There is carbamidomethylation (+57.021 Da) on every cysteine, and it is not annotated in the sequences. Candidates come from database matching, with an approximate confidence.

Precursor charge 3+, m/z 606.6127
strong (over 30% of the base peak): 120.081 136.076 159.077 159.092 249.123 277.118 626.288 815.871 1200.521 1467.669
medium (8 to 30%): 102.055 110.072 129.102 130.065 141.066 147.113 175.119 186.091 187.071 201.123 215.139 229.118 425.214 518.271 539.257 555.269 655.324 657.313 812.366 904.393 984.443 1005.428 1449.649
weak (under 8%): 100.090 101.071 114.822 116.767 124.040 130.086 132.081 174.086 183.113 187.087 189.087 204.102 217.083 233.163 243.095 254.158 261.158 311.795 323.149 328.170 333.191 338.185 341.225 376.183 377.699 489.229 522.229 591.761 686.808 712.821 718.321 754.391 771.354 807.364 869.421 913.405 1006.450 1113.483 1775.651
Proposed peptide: FEVEISEDDVHGQWK
Chance of being right: 90%
PTMs: none; Formula: C81H116N20O28; Calculated monoisotopic mass: 1816.8268 Da; Error: -5.8 ppm; Intensity explained: 39%; Bonds covered: 12 of 14; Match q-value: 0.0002; Observed mass: 1816.816 Da; Residues the ladder does not order: F1-E2, G12-Q13
Interpreted peaks: 101.071 imm Q, 102.055 imm E, 110.072 imm H, 120.081 imm F, 129.102 y_1-H2O, 130.086 y_1-NH3, 147.113 y_1, 159.092 imm W, 249.123 a_2, 277.118 b_2, 328.170 y_5++, 333.191 y_2, 376.183 b_3, 377.699 y_6++, 518.271 y_4, 591.761 y_10-H2O++, 655.324 y_5, 657.313 y_11++, 712.821 y_12-H2O++, 754.391 y_6, 771.354 y_13++, 869.421 y_7, 984.443 y_8, 1113.483 y_9, 1200.521 y_10

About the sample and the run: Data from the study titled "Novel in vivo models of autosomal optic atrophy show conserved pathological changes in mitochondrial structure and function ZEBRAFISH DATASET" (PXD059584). This sample is of Danio rerio origin. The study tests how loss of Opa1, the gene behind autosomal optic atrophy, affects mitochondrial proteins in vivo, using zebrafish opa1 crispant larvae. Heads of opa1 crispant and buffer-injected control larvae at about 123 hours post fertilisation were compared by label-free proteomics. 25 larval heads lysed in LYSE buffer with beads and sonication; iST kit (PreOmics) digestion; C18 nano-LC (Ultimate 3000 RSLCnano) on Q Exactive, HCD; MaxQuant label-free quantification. Recorded for this sample: material: larval heads. Enzymatic digestion was performed using trypsin. Analysis was carried out on Q Exactive. Processing: isotope clusters collapsed and converted to charge 1; other peaks left as measured.